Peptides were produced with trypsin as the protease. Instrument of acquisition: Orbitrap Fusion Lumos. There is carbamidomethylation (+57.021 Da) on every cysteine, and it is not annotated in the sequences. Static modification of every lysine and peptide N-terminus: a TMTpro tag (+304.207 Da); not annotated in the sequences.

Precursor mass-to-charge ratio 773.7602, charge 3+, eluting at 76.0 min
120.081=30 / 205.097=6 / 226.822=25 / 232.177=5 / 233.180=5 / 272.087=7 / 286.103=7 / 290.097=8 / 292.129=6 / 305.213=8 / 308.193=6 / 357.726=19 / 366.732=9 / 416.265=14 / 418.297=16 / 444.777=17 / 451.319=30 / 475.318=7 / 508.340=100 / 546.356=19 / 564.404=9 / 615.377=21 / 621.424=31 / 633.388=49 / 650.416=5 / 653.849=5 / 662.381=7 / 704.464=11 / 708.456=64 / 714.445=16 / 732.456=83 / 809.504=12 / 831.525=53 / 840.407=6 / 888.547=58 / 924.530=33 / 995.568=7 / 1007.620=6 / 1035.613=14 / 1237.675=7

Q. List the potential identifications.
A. LGASVVGFSDSAN[Deamidated]TSLGK
Estimated confidence: 0.99

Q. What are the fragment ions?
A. F immonium 120.08, GF internal 205.10, SDS-H2O internal 272.09, SDS internal 290.10, GFS internal 292.13, tag ion 305.21, b1 418.30, y1 451.32, b2 475.32, y2 508.34, b3 546.36, b4-H2O 615.38, y3 621.42, b4 633.39, a5 704.46, y4 708.46, b5-H2O 714.45, b5 732.46, y5 809.50, b6 831.53, b7 888.55, y6 924.53, y7 995.57, a8 1007.62, b8 1035.61, b10 1237.68

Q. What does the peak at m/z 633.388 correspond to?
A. m/z 633.388: b4, the first 4 residues (LGAS), charge 1+.

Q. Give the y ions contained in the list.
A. y1, y2, y3, y4, y5, y6 and y7.

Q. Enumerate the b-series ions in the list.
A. b1, b2, b3, b4, b5, b6, b7, b8 and b10.

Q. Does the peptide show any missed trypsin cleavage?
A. None were missed.